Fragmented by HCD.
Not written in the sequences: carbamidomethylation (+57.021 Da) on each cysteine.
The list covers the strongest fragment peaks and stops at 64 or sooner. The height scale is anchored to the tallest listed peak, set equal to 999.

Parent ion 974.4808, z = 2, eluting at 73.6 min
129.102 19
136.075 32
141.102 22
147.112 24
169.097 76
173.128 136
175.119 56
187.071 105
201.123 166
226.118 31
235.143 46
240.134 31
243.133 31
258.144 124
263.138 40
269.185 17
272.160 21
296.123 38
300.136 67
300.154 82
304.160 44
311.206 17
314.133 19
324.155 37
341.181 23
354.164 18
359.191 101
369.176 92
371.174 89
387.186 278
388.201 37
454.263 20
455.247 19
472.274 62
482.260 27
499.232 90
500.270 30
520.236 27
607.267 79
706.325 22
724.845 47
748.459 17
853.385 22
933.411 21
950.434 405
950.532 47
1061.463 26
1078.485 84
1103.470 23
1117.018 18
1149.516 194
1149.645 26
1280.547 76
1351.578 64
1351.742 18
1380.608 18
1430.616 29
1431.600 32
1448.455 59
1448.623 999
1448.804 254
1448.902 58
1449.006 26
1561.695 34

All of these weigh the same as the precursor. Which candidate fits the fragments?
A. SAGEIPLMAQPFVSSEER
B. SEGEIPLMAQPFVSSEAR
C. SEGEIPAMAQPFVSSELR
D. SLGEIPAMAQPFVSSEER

D fits best.

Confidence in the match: 0.99
Marked peaks: b4 = 387.186; b2 = 201.123; a2 = 173.128; b3 = 258.144; a4 = 359.191; b4-18 = 369.176; internal PAMAQ = 499.232; internal PAMA = 371.174; internal LGE = 300.154; y5 = 607.267; internal PAM = 300.136; a5 = 472.274; y1 = 175.119; y13^2 = 724.845; y2 = 304.160; b3-18 = 240.134; b5 = 500.270; y4 = 520.236; b5-18 = 482.260